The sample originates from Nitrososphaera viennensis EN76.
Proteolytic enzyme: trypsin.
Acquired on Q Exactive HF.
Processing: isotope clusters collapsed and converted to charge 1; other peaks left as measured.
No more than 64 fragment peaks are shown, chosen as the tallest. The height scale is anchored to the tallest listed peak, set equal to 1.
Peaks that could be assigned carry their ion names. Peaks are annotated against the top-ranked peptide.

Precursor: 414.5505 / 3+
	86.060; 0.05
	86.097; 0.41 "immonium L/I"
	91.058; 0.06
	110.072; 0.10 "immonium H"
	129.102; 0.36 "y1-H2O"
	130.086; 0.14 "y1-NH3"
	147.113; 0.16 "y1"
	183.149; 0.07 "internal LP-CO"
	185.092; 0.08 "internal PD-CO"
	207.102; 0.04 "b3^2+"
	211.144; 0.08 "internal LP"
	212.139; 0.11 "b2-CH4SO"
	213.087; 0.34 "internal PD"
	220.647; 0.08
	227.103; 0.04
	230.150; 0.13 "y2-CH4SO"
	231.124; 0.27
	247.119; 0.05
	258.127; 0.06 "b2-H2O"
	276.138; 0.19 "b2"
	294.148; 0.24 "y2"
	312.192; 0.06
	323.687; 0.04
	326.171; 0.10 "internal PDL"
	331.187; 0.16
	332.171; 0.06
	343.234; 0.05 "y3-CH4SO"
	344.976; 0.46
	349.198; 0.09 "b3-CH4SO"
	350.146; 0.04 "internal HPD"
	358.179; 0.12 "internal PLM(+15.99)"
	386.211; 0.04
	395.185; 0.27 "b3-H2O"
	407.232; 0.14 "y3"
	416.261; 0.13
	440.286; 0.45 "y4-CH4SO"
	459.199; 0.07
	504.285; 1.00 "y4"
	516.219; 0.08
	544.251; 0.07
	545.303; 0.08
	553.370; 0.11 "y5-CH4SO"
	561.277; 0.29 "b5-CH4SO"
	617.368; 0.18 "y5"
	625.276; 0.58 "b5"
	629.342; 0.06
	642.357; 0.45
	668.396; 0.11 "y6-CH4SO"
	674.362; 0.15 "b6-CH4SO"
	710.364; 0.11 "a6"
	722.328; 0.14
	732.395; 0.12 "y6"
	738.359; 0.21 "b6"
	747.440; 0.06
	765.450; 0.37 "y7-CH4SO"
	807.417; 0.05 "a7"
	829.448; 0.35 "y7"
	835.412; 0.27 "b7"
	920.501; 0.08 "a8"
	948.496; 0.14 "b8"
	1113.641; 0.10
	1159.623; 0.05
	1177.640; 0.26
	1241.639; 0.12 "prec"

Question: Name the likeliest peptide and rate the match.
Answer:
1. M(+15.99)KHPDLPLM(+15.99)K (0.99)

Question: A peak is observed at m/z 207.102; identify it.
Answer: Ion b3^2+ is the peak at m/z 207.102: the first 3 residues (MKH), charge 2+.